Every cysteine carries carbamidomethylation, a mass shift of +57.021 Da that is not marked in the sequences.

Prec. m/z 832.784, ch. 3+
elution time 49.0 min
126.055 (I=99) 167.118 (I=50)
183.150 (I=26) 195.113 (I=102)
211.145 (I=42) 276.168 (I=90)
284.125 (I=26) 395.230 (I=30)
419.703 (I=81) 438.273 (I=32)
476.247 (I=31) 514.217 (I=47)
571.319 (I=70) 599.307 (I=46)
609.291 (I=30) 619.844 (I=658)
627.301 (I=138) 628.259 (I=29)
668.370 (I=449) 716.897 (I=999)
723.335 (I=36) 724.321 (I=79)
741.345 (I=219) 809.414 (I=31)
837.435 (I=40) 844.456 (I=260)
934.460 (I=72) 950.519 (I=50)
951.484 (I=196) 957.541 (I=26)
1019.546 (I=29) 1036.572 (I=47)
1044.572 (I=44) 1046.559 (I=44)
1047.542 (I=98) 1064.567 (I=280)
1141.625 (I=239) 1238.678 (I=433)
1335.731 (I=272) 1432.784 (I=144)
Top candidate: NPN[Deamidated]ATELPLLPPPPSLPTIGAETR (moderate); N[Deamidated]PNATELPLLPPPPSLPTIGAETR (very low)
Too few site-determining ions to place the modification firmly.
Species: Homo sapiens
Neutral mass: 2495.330 Da
Explained peaks (best match): 167.118 = int PP-CO, 183.150 = int LP-CO, 195.113 = int PP, 211.145 = int LP, 276.168 = y2, 284.125 = int PN[Deamidated]A, 395.230 = int PPSL, 476.247 = y4, 514.217 = int PN[Deamidated]ATE, 571.319 = y11++, 619.844 = y12++, 627.301 = int PN[Deamidated]ATEL, 628.259 = b6, 668.370 = y13++, 716.897 = y14++, 723.335 = b7-H2O, 724.321 = b7-NH3, 741.345 = b7, 844.456 = y8, 934.460 = b9-NH3, 951.484 = b9, 957.541 = y9, 1036.572 = a10, 1044.572 = y10, 1046.559 = b10-H2O, 1047.542 = b10-NH3, 1064.567 = b10, 1141.625 = y11, 1238.678 = y12, 1335.731 = y13, 1432.784 = y14

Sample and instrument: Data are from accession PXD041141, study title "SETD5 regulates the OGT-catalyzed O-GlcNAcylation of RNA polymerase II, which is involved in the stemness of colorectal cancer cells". The material is from Homo sapiens. The sample: strain: HEK293T; material: cells, anti-FLAG immunoprecipitate (SETD5 gel band); genotype: Flag-SETD5 and OGT overexpression; treatment: Thiamet-G (OGA inhibitor); extract: anti-FLAG immunoprecipitation, in-gel tryptic digest. The protein sample was treated with trypsin for digestion. Data were collected with HCD fragmentation on Orbitrap Fusion Lumos.